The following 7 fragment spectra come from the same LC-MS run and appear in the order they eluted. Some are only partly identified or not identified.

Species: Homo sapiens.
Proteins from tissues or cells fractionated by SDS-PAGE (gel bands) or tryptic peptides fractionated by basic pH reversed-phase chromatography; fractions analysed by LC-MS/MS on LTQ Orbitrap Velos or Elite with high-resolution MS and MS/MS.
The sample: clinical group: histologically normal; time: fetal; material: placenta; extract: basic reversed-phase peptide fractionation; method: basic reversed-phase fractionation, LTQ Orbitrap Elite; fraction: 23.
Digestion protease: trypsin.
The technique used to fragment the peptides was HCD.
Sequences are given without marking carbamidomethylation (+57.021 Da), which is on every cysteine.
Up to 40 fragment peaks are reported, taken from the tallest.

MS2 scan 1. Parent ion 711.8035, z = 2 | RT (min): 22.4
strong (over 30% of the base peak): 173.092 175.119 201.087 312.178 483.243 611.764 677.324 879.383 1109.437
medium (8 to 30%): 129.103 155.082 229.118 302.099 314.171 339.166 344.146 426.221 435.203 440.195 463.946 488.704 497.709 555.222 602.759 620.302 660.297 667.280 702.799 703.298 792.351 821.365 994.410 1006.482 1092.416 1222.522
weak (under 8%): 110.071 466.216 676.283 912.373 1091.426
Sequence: AELDDSDGHGNHR
Chance of being right: 99%
Calculated mass: 1421.5920 Da
Share of listed intensity explained: 89%
What each peak is:
110.071 → imm. H
173.092 → a2
175.119 → y1
201.087 → b2
229.118 → internal LD
312.178 → y2
314.171 → b3
339.166 → y6(2+)
344.146 → internal LDD
426.221 → y3
440.195 → y8(2+)
466.216 → y4-17
483.243 → y4
488.704 → y9-18(2+)
497.709 → y9(2+)
555.222 → y10(2+)
602.759 → y11-18(2+)
611.764 → y11(2+)
620.302 → y5
660.297 → y6-17
667.280 → y12-18(2+)
676.283 → y12(2+)
677.324 → y6
702.799 → precursor-18(2+)
703.298 → precursor-17(2+)
792.351 → y7
879.383 → y8
994.410 → y9
1091.426 → y10-18
1092.416 → y10-17
1109.437 → y10
1222.522 → y11

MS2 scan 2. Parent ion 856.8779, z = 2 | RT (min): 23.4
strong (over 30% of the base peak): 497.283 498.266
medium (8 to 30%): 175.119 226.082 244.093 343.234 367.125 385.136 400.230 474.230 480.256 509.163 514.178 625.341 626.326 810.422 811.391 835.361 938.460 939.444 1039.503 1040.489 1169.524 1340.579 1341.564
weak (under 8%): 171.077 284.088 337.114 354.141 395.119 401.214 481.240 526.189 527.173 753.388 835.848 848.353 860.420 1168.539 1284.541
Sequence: ENQGDETQ(deam)GQQPPQR
Chance of being right: 80%
Also possible: ENQGDETQGQQPPQ(deam)R (prob. 10%)
The peaks do not settle the modification site.
What each peak is (best match):
175.119 → y1
226.082 → b2-18
244.093 → b2
354.141 → b3-18
400.230 → y3
480.256 → y4-17
497.283 → y4
526.189 → b5-18
527.173 → b5-17
625.341 → y5
810.422 → y7

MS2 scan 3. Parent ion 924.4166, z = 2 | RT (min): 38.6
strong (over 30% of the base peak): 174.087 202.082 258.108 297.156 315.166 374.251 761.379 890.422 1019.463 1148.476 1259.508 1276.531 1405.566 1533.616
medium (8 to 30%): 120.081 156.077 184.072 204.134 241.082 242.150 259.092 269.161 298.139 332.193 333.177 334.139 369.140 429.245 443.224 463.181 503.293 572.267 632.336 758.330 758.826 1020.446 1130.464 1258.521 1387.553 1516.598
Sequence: NSLQEQQ(deam)EEEEEARK
Chance of being right: 55%
Also possible: NSLQEQ(deam)QEEEEEARK (prob. 45%)
The peaks do not settle the modification site.
What each peak is (best match):
174.087 → a2
184.072 → b2-18
202.082 → b2
241.082 → internal Q(deam)E-18
242.150 → internal LQ
258.108 → internal QE
259.092 → internal Q(deam)E
297.156 → b3-18
298.139 → b3-17
315.166 → b3
374.251 → y3
443.224 → b4
503.293 → y4
572.267 → b5
632.336 → y5
758.330 → y12-18(2+)
758.826 → y12-17(2+)
761.379 → y6
890.422 → y7
1019.463 → y8

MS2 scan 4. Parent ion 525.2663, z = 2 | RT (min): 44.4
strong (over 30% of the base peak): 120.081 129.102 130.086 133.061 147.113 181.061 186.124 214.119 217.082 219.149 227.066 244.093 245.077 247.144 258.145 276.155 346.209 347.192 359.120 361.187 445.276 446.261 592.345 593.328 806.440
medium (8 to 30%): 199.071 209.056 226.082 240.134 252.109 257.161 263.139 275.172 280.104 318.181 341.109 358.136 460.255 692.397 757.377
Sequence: DQNVFVAQ(deam)K
Chance of being right: 75%
Also possible: DQN(deam)VFVAQK (prob. 25%)
The peaks do not settle the modification site.
What each peak is (best match):
120.081 → imm. F
129.102 → y1-18
130.086 → y1-17
147.113 → y1
186.124 → internal NV-28
214.119 → internal NV
219.149 → internal VF-28
226.082 → b2-18
227.066 → b2-17
244.093 → b2
247.144 → internal VF
258.145 → y2-18
276.155 → y2
318.181 → internal FVA
341.109 → b3-17
347.192 → y3
358.136 → b3
361.187 → internal NVF
446.261 → y4
460.255 → internal NVFV
593.328 → y5
692.397 → y6
806.440 → y7

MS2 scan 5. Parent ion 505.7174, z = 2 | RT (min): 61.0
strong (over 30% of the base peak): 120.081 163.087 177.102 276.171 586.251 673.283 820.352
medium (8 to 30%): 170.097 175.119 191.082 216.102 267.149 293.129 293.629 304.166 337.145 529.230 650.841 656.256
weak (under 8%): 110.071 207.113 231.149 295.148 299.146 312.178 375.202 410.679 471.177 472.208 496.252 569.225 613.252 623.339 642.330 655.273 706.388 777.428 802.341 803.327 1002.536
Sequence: (carb)-FFSGGCHR
Chance of being right: 99%
Calculated mass: 1009.4188 Da
Share of listed intensity explained: 60%
What each peak is:
110.071 → imm. H
120.081 → imm. F
163.087 → a1
175.119 → y1
191.082 → b1
293.629 → y5(2+)
295.148 → y2-17
312.178 → y2
337.145 → y6(2+)
410.679 → y7(2+)
472.208 → y3
529.230 → y4
569.225 → y5-17
586.251 → y5
655.273 → y6-18
656.256 → y6-17
673.283 → y6
802.341 → y7-18
803.327 → y7-17
820.352 → y7

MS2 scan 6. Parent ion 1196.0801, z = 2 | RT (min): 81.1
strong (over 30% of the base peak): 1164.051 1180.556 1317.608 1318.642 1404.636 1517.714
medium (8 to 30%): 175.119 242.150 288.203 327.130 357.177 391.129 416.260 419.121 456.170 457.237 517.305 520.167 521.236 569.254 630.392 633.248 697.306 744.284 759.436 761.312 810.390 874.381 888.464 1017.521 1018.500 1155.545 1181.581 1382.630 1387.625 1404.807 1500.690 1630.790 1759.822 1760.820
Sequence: LQDM(ox)QEIISHYEEELTQLR
Chance of being right: 99%
Calculated mass: 2390.1424 Da
Share of listed intensity explained: 27%
What each peak is:
175.119 → y1
242.150 → b2
288.203 → y2
357.177 → b3
391.129 → internal QDM(ox)
416.260 → y3
517.305 → y4
520.167 → internal DM(ox)QE
630.392 → y5
744.284 → b6-17
759.436 → y6
761.312 → b6
1017.521 → y8

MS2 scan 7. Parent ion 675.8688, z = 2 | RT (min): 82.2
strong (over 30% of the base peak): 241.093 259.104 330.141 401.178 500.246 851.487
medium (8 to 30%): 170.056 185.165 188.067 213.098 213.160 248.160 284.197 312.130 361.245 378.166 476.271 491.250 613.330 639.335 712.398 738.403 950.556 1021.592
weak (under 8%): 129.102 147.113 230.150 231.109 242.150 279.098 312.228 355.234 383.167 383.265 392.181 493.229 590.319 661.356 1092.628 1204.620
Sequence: (carb)-GSAAAVIVYDITK
Chance of being right: 99%
Calculated mass: 1349.7191 Da
Share of listed intensity explained: 97%
What each peak is:
129.102 → y1-18
147.113 → y1
170.056 → b2-18
185.165 → internal VI-28
188.067 → b2
213.160 → internal VI
230.150 → y2-18
231.109 → a3
241.093 → b3-18
242.150 → internal AAV
248.160 → y2
259.104 → b3
279.098 → internal YD
284.197 → internal AVI
312.130 → b4-18
312.228 → internal VIV
330.141 → b4
355.234 → internal AAVI
361.245 → y3
378.166 → internal VYD
383.167 → b5-18
383.265 → internal AVIV
392.181 → internal YDI
401.178 → b5
476.271 → y4
491.250 → internal IVYD
493.229 → internal YDIT
500.246 → b6
613.330 → b7
639.335 → y5
712.398 → b8
738.403 → y6
851.487 → y7
950.556 → y8
1021.592 → y9
1092.628 → y10
1204.620 → b12